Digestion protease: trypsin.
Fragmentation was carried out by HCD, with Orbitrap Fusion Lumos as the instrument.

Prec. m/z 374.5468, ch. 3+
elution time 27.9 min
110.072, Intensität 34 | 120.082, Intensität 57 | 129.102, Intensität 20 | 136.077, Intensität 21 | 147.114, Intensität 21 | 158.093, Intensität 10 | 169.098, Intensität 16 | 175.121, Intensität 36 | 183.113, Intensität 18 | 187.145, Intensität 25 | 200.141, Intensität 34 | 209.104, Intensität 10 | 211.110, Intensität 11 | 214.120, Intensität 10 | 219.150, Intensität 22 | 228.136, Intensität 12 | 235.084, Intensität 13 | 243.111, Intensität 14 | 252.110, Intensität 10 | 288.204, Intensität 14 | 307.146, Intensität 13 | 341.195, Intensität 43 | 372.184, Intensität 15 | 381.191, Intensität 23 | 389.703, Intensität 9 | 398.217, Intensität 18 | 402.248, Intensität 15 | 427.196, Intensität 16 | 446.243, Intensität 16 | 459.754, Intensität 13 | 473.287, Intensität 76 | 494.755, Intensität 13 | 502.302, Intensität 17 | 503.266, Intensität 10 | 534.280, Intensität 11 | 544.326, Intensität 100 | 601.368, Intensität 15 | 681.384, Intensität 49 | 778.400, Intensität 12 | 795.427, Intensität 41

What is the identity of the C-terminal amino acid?
Arginine, symbol R.

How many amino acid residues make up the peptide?
Residue count: 10.

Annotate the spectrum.
y1 175.121; y2 288.204; y3 402.248; y4 473.287; y5 544.326; y6 681.384; y6(2+) 341.195; y7 795.427; y7(2+) 398.217; b2 214.120; y1-17 158.093; y7-17 778.400; y7-17(2+) 389.703; y8-17(2+) 446.243; y9-17(2+) 503.266; int(NL-28) 200.141; int(HA) 209.104; int(NL) 228.136; int(NH) 252.110; imm. H 110.072

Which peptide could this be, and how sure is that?
VNLNHAANIR
Probability: 99%

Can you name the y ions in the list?
y1, y2, y3, y4, y5, y6 and y7.

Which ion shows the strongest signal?
m/z 544.326 corresponds to y5, i.e. the last 5 residues (AANIR), charge 1+.

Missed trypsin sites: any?
It has none.